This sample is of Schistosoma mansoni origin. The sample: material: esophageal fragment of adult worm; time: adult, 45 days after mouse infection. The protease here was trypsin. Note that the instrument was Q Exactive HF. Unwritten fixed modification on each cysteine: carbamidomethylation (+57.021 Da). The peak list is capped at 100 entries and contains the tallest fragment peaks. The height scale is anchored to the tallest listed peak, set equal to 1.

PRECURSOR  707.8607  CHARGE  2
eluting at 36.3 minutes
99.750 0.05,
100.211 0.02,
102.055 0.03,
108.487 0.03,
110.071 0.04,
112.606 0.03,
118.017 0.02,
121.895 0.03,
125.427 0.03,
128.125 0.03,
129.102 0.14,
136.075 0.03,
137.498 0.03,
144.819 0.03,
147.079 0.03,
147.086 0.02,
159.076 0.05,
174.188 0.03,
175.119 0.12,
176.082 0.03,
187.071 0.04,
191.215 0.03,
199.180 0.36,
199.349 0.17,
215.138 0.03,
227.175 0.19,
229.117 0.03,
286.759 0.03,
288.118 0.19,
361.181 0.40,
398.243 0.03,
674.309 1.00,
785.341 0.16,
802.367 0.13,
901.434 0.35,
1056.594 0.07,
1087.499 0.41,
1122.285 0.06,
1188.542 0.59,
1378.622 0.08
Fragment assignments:
674.309,y6
1188.542,y11
1087.499,y10
361.181,y3
199.180,a2
901.434,y8
227.175,b2
288.118,int. TGE
785.341,y7-17
802.367,y7
175.119,y1
159.076,int. TG
187.071,int. GE
102.055,E immonium
229.117,int. EV
215.138,int. LT
Ranked matches: {"LLTGEVQPTDGER": "99%"}
Elemental formula: C59H99N17O23 | Theoretical neutral mass: 1413.7100 Da | Mass error: -2.2 ppm | Share of listed intensity explained: 79% | Protein: ATP-binding cassette sub-family F member 1 (C4QJ35) | Location: 815-827 | Protein's organism: Schistosoma mansoni | Residues the ladder does not order: G4-E5, P8-D10, G11-E12